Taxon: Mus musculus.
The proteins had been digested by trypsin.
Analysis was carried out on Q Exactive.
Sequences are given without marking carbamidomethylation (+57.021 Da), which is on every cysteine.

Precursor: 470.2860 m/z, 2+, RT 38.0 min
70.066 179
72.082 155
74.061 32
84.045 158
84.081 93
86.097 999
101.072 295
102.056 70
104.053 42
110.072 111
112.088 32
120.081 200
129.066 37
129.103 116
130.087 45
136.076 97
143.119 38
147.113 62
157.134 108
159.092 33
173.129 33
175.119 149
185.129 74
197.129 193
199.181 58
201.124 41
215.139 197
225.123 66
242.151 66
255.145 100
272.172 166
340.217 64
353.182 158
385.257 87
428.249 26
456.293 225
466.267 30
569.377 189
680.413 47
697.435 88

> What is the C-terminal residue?
Arginine, i.e. R.

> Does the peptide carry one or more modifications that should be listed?
Nope.

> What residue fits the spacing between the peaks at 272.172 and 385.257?
The difference is 113.085, which corresponds to leucine or isoleucine (L/I), residue mass 113.084.

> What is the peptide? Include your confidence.
ELQLALPR
Conf.: 0.95

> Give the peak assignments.
| m/z | ion |
|---|---|
| 70.07 | imm P |
| 84.05 | imm E-H2O |
| 86.10 | imm L/I |
| 101.07 | imm Q |
| 102.06 | a1 |
| 112.09 | imm R-NH3 |
| 157.13 | LA-CO internal |
| 175.12 | y1 |
| 185.13 | LA internal |
| 215.14 | a2 |
| 225.12 | b2-H2O |
| 242.15 | LQ internal |
| 255.15 | y2-NH3 |
| 272.17 | y2 |
| 353.18 | b3-H2O |
| 385.26 | y3 |
| 456.29 | y4 |
| 466.27 | b4-H2O |
| 569.38 | y5 |
| 680.41 | y6-NH3 |
| 697.44 | y6 |